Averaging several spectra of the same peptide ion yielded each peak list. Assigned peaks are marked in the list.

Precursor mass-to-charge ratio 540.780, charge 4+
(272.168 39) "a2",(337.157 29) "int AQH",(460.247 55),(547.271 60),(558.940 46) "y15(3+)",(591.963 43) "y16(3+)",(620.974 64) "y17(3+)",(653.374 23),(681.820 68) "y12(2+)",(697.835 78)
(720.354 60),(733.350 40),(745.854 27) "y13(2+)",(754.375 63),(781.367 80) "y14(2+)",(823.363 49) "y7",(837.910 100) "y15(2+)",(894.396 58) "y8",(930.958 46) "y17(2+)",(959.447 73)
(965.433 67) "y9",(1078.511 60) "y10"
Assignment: IWSVLAQHFIAAGSHHEEK 0.99
Modifications: none; Share of listed intensity explained: 63%; Bonds covered: 10 of 18; Stretches of unproven order: I1-W2, H8-F9, G13-K19

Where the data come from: Species of origin: Zea mays. Frag. method: CID.